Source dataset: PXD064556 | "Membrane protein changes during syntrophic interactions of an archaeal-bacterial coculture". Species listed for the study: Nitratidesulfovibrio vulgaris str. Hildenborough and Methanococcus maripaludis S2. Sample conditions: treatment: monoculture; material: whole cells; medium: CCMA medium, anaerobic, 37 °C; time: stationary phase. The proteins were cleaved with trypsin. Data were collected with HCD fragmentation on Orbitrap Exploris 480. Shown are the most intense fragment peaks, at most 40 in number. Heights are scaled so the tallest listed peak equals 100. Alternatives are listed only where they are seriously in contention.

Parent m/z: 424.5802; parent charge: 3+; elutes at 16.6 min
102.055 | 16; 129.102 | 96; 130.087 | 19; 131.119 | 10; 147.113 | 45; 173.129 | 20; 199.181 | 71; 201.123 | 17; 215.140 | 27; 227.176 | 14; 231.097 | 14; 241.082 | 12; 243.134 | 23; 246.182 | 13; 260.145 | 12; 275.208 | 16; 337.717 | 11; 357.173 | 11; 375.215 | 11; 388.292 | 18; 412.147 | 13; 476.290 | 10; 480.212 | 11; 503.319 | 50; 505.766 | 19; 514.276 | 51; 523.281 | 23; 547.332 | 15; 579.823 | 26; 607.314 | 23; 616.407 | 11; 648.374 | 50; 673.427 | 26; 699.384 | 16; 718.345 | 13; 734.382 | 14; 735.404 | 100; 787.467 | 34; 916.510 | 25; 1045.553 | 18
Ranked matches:
  IIEENGIDLKK: 99%
Mods: none | Chemical formula: C56H98N14O19 | Intensity explained: 59% | Backbone bonds with an ion: 10 of 10 | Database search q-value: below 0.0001 | Protein's organism: Methanococcus maripaludis | Neutral mass: 1270.719 Da
Matched peaks:
102.055 | 16 Imm-E; 129.102 | 96 y1-H2O; 130.087 | 19 y1-NH3; 131.119 | 10 none; 147.113 | 45 y1; 173.129 | 20 none; 199.181 | 71 a2; 201.123 | 17 none; 215.140 | 27 internal IE-CO; 227.176 | 14 b2; 231.097 | 14 none; 241.082 | 12 none; 243.134 | 23 internal IE; 246.182 | 13 none; 260.145 | 12 none; 275.208 | 16 y2; 337.717 | 11 none; 357.173 | 11 none; 375.215 | 11 none; 388.292 | 18 y3; 412.147 | 13 none; 476.290 | 10 none; 480.212 | 11 none; 503.319 | 50 y4; 505.766 | 19 none; 514.276 | 51 y9-H2O++; 523.281 | 23 y9++; 547.332 | 15 none; 579.823 | 26 y10++; 607.314 | 23 none; 616.407 | 11 y5; 648.374 | 50 none; 673.427 | 26 y6; 699.384 | 16 none; 718.345 | 13 none; 734.382 | 14 none; 735.404 | 100 none; 787.467 | 34 y7; 916.510 | 25 y8; 1045.553 | 18 y9
Looks chimeric with: ISTAMVVK, charge 2, m/z 424.75; its peaks: b2 201.123, y2 246.182, y4 476.290, y5 547.332, y6 648.374, y7 735.404